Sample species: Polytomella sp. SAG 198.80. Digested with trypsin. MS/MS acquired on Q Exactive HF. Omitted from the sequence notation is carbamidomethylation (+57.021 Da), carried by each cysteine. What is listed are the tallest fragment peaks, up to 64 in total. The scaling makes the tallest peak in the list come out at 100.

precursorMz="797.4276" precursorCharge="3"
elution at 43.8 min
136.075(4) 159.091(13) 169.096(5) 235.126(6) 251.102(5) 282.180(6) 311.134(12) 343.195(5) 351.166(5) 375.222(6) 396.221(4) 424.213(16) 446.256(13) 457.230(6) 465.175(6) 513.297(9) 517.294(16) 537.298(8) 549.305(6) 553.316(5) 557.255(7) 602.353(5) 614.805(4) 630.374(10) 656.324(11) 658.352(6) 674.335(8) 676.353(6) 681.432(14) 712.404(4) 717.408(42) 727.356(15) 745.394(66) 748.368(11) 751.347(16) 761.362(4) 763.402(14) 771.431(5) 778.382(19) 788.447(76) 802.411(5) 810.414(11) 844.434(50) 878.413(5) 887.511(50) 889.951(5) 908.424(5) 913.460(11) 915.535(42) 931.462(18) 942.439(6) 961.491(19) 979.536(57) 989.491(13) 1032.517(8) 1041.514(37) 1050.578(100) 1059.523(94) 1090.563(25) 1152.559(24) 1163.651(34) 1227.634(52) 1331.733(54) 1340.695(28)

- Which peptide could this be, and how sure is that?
  KELDSTAVSQPAIYVASLAAVEK
Confidence: 99%

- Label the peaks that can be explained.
  1050.578,y10
1059.523,b10
788.447,y8
1331.733,y13
1227.634,b12
844.434,b8
887.511,y9
717.408,y7
1041.514,b10-H2O
1163.651,y11
1340.695,b13
931.462,b9
517.294,y5
727.356,b7-H2O
446.256,y4
656.324,b6-H2O
913.460,b9-H2O
630.374,y6
674.335,b6
457.230,b9-H2O++
282.180,int PAI
375.222,y3
169.096,int PA
343.195,int ASLA
771.431,y8-NH3
136.075,imm(Y)

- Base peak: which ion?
  That peak, m/z 1050.578, is y10: the last 10 residues (YVASLAAVEK), charge 1+.

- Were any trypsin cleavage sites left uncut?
  Missed sites: 1, after K1.

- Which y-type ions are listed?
  y3, y4, y5, y6, y7, y8, y9, y10, y11 and y13.